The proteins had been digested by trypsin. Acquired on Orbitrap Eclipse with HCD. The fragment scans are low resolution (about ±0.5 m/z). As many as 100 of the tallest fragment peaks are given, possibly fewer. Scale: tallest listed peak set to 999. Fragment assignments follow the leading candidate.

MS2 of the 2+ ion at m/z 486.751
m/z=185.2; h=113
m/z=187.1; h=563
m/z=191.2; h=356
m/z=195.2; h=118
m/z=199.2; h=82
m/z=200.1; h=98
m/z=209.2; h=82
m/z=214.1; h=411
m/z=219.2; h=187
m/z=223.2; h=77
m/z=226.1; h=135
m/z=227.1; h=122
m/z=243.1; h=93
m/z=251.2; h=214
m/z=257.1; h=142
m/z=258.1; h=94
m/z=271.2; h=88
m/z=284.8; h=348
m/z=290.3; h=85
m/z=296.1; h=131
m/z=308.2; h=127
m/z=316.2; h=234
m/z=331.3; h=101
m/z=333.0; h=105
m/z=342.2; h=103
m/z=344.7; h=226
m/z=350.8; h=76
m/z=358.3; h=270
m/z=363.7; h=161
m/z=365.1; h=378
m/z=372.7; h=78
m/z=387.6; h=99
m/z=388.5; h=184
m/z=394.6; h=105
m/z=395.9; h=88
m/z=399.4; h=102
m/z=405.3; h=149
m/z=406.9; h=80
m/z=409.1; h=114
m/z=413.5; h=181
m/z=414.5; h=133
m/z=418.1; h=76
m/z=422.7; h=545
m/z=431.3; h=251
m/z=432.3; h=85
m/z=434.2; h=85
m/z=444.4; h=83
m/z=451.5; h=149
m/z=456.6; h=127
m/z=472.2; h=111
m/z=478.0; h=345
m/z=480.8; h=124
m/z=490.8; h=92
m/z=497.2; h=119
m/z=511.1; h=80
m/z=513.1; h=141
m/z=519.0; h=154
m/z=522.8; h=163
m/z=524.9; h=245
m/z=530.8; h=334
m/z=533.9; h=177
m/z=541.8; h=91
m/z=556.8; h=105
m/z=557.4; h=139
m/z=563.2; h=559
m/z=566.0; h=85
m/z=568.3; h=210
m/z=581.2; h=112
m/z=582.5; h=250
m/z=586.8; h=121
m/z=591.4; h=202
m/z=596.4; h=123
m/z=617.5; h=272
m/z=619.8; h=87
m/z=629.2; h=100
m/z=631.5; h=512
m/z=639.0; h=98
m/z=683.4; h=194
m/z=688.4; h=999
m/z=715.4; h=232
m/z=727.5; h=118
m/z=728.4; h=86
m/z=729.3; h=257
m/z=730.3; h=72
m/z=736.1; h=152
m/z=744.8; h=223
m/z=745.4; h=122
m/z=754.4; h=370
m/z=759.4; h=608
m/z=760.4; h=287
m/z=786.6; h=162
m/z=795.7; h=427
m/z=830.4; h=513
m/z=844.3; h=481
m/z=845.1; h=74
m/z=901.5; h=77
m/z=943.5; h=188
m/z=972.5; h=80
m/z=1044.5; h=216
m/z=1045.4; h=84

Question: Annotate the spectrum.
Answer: y3 +MVR (405.3); y5 +PE (631.5); y6 +G (688.4); y7 +A (759.4); y8 +A (830.4); y9 +A (901.5); b3 +AAA (214.1); b5 +AG (342.2); b7 +PE (568.3); y8-H2O 2+ (406.9); a4 or y2-NH3 (257.1); p-H2O 2+ (478.0); y7 iso1 (760.4)

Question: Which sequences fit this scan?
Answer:
* AAAAGPEMVR	99%

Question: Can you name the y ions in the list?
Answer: y3, y5, y6, y7, y8 and y9.

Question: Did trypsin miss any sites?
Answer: No.

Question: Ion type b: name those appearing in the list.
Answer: b3, b5 and b7.